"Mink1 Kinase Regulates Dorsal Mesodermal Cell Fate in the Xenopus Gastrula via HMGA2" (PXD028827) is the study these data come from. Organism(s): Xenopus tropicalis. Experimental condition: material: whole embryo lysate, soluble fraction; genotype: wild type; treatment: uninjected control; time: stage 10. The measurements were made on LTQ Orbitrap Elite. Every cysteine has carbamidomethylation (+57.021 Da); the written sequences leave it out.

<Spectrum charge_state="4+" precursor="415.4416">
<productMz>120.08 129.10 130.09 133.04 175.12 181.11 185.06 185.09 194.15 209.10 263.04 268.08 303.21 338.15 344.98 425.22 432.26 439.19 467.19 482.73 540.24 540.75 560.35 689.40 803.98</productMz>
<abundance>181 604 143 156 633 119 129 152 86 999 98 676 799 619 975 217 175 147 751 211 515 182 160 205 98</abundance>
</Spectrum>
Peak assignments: y(1) +R (175.12), y(2) +K (303.21), y(3) +E (432.26), y(4) +K (560.35), y(5) +E (689.40), y(6)(2+) +C (425.22), y(7)(2+) +D (482.73), y(8)(2+) +D (540.24), b(2) +AH (209.10), b(3) +E (338.15), b(4) +E (467.19), a(2) (181.11), a(4) (439.19), Imm-C(cam) (133.04), y(8)(2+) 13C (540.75)
Ranked matches: {"AHEEIDDCEKEKR": "secure, 99%"}
Modifications: only the fixed ones
Matched intensity: 65%